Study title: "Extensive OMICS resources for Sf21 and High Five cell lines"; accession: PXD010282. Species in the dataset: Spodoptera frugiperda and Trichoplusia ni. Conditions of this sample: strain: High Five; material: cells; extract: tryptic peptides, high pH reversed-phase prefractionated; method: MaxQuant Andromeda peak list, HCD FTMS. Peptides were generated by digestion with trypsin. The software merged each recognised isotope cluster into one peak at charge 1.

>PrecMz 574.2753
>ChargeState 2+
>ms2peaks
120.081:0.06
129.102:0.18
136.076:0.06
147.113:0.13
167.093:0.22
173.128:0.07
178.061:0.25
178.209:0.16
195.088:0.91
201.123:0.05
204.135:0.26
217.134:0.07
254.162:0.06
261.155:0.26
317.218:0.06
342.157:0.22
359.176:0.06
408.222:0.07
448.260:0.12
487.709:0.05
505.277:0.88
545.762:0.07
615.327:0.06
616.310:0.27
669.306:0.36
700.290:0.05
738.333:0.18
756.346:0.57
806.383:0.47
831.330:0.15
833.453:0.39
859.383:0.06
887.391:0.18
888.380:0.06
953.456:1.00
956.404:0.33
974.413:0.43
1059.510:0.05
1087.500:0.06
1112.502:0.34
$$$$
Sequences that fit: {"GHFGWDMLGK": 0.90}
Formula: C53H74N14O13S | Theoretical neutral mass: 1146.5280 Da | Precursor error: +7.0 ppm | Intensity explained: 42% | Backbone bonds with an ion: 7 of 9 | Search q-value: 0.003 | Observed mass: 1146.536 Da | Residues the ladder does not order: G4-D6
Annotation:
m/z 120.08: Imm-F
m/z 129.10: y1-H2O
m/z 147.11: y1
m/z 167.09: a2
m/z 195.09: b2
m/z 204.14: y2
m/z 317.22: y3
m/z 342.16: b3
m/z 448.26: y4
m/z 545.76: y9 2+
m/z 700.29: b6
m/z 806.38: y7
m/z 831.33: b7
m/z 953.46: y8